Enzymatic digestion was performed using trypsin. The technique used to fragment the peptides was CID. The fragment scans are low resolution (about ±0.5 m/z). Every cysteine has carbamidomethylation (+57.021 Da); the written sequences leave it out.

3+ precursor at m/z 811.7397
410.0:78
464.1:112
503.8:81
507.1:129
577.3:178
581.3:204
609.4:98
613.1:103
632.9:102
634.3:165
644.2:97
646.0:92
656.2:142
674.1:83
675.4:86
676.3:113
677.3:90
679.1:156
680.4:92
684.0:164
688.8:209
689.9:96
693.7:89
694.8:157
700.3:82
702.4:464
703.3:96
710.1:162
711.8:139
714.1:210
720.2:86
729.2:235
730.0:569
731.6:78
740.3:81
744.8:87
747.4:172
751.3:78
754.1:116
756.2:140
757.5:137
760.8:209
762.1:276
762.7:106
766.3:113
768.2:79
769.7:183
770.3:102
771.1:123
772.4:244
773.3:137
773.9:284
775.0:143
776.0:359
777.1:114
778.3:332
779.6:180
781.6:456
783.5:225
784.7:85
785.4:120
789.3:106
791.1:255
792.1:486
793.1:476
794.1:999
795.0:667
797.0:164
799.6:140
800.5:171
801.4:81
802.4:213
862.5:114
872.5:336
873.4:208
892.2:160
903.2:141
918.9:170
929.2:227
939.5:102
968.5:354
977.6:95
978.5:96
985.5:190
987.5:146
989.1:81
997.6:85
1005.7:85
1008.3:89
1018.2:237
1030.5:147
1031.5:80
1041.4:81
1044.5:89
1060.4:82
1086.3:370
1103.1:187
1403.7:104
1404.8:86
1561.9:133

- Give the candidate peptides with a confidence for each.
  VYTKPQGQQPDFGDPVVLSSDR 99%

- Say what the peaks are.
  y4 at 464.1, y5 at 577.3, y6 at 676.3, y8 at 872.5, y9 at 987.5, y10 at 1044.5, y13 at 1403.7, y13^2 at 702.4, y14^2 at 766.3, y20^2 at 1086.3, b9 at 1030.5, b14^2 at 781.6, b17^2 at 929.2, b18^2 at 985.5, y8 13C at 873.4, b9 13C at 1031.5, y13 13C at 1404.8

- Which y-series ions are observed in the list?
  y4, y5, y6, y8, y9, y10, y13, y14 and y20.

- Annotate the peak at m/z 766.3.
  m/z 766.3 is identified as y14^2, representing the last 14 residues (QPDFGDPVVLSSDR), charge 2+.